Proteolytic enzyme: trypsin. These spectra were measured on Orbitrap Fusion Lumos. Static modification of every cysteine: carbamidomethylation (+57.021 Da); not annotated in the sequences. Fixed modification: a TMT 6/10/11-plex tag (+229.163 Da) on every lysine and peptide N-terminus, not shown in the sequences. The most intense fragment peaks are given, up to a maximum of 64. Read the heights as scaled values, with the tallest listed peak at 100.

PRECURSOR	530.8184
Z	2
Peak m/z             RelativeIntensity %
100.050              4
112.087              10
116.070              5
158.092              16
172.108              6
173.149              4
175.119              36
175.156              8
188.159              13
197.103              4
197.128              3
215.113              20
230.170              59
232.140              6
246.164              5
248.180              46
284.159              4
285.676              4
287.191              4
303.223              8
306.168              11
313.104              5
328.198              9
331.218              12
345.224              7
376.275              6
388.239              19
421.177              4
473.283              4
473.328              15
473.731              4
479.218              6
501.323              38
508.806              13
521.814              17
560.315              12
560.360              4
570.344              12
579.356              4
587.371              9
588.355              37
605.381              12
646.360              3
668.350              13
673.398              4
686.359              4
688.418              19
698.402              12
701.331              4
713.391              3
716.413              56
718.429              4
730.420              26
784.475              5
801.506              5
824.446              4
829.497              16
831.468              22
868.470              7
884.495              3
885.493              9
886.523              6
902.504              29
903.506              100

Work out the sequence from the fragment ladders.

The precursor appears at m/z 530.8184 with charge 2+; its neutral mass is 1059.622 Da.

y ladder, starting at 19.018 for water plus a proton, read from the C-terminus:
y1 175.119: +156.101 = R
y2 232.140: +57.021 = G
y3 345.224: +113.084 = L/I
y4 473.283: +128.059 = Q
y5 560.315: +87.032 = S
y6 673.398: +113.083 = L/I
y7 730.420: +57.022 = G
MH+ - last y ion: 330.21 = T with the terminal +229.16

b ladder from the N-terminus, baseline proton = 1.007:
b1 331.218: +330.211 = T with the terminal +229.16
b2 388.239: +57.021 = G
b3 501.323: +113.084 = L/I
b4 588.355: +87.032 = S
b5 716.413: +128.058 = Q
b6 829.497: +113.084 = L/I
b7 886.523: +57.026 = G
MH+ - H2O - last b ion: 156.10 = R

For the matched peptide, TGLSQLGR, the calculated mass is 1059.624 Da. Caveat: nothing in these steps tells L from I.

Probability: 99%
Assignments: 230.170: intact tag, 716.413: b5, 501.323: b3, 588.355: b4, 175.119: y1, 730.420: y7, 215.113: y2-NH3, 688.418: a5, 388.239: b2, 521.814: prec-H2O 2+, 158.092: y1-NH3, 829.497: b6, 473.328: a3, 698.402: b5-H2O, 560.315: y5, 570.344: b4-H2O, 331.218: b1, 112.087: immonium R-NH3, 328.198: y3-NH3, 303.223: a1, 345.224: y3, 232.140: y2, 886.523: b7, 801.506: a6, 673.398: y6, 560.360: a4, 473.283: y4, 713.391: y7-NH3